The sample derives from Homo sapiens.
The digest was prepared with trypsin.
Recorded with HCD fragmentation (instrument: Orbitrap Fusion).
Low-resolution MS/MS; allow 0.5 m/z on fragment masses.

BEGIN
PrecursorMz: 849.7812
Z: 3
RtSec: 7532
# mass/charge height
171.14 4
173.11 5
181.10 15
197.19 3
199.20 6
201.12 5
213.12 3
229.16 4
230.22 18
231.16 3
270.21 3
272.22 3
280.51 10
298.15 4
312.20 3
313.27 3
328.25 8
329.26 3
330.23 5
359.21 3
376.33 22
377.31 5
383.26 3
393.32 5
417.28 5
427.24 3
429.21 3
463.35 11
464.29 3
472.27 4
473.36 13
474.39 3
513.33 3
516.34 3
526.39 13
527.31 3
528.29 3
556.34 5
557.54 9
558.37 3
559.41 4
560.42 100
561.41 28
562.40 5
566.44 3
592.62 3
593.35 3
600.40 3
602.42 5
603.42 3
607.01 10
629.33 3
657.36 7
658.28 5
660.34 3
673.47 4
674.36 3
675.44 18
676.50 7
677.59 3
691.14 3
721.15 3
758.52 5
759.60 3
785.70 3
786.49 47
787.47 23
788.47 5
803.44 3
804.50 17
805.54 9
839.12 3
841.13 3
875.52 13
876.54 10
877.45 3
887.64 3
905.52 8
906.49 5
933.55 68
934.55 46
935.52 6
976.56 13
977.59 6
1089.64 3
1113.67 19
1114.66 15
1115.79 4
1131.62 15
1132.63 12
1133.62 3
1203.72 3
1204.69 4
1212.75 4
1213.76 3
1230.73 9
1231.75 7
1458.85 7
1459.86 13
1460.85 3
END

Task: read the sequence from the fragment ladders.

Given a precursor m/z of 849.7812 and a charge of 3+, the neutral mass equals 2546.322 Da.

y series, read from the C-terminus, beginning at water plus a proton (19.018):
y1 376.33: +357.31 = K(+229.16)
y2 463.35: +87.02 = S
y3 560.42: +97.07 = P
y4 675.44: +115.02 = D
y5 804.50: +129.06 = E
y6 875.52: +71.02 = A
y7 976.56: +101.04 = T
y8 1089.64: +113.08 = L/I
y9 1204.69: +115.05 = D
Final y -> MH+: 1342.64 = residues not identified by this step

We read the b series from the N-terminus, starting from a proton (1.007):
b1 393.32: +392.31 = Y with the terminal +229.16
b2 556.34: +163.02 = Y
b3 657.36: +101.02 = T
b5 933.55: +276.19 = a gap (could be E + F, or E + M(+15.99), or L/I + Y, in either order)
b7 1131.62: +198.07 = a gap (could be P + T, or V + V, in either order)
b8 1230.73: +99.11 = V
b10 1458.85: +228.12 = a gap (could be D + L/I, or E + V, or M + P, or N + N, in either order)

Given the precursor mass, the b ion at 1230.73 and the y ion at 1204.69 break bonds that are 112.92 apart: L/I

Partial sequence: [TMT6plex]-YYT[276.19 Da][198.07 Da]VLDLTAEDPSK[TMT6plex]. L = Leu or Ile.

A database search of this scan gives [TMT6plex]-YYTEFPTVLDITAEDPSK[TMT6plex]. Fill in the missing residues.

The gap of 276.19 is EF, calculated 276.111.
The gap of 198.07 is PT, calculated 198.100.
Calculated mass 2546.320 Da; observed 2546.322 Da.

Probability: 0.99
Peaks accounted for:
376.33: y_1
377.31: y_1 M+1
393.32: b_1
463.35: y_2
464.29: y_2 M+1
556.34: b_2
560.42: y_3
561.41: y_3 M+1
657.36: b_3
675.44: y_4
676.50: y_4 M+1
786.49: b_4 or b_11^2
804.50: y_5
805.54: y_5 M+1
875.52: y_6
933.55: b_5
934.55: b_5 M+1
976.56: y_7
977.59: y_7 M+1
1089.64: y_8
1113.67: b_7-H2O
1114.66: b_7-H2O M+1
1131.62: b_7
1132.63: b_7 M+1
1204.69: y_9
1212.75: b_8-H2O
1213.76: b_8-H2O M+1
1230.73: b_8
1231.75: b_8 M+1
1458.85: b_10